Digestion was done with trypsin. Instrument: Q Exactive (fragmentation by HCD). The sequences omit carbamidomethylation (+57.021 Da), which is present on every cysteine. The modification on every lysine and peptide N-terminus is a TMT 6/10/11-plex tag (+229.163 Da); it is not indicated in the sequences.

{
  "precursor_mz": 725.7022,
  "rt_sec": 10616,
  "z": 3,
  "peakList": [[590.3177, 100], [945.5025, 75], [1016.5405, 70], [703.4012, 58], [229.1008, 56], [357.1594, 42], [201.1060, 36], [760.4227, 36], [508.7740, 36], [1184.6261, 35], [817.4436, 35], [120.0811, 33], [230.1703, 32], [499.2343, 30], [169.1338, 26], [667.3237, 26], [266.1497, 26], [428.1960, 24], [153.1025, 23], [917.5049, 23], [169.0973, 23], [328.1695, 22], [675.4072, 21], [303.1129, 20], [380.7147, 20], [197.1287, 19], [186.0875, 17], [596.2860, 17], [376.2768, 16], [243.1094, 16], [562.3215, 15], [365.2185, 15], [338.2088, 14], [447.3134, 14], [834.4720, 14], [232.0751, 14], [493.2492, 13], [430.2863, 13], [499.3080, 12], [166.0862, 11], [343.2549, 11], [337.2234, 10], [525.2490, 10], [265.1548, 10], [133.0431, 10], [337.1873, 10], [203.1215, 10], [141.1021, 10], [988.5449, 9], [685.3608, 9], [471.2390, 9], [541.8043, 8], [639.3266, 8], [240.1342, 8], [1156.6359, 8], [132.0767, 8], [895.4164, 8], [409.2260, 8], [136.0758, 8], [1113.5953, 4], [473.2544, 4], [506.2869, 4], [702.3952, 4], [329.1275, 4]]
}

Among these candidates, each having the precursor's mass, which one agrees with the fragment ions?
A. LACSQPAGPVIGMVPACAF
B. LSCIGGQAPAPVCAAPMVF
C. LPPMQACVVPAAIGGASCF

Answer: B
In terms of matched b and y ions, the counts are 2 for A, 13 for B and 2 for C.

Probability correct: 99%
Annotation:
y1	166.0862
y2	265.1548
y4	493.2492
b1	343.2549
b2	430.2863
b3	590.3177
b4	703.4012
b5	760.4227
b6	817.4436
b7	945.5025
b8	1016.5405
b9	1113.5953
b10	1184.6261
a3	562.3215
a4	675.4072
a7	917.5049
a8	988.5449
a10	1156.6359
internal-APA	240.1342
internal-GGQ	243.1094
internal-PAP	266.1497
internal-CAA	303.1129
internal-PMV	328.1695
internal-APAP	337.1873
internal-PVC	357.1594
internal-PAPV	365.2185
internal-APVC	428.1960
internal-PVCAA	499.2343
internal-PAPVC	525.2490
internal-PAPVCA	596.2860
Imm-F	120.0811
Imm-C(cam)	133.0431
tag ion	230.1703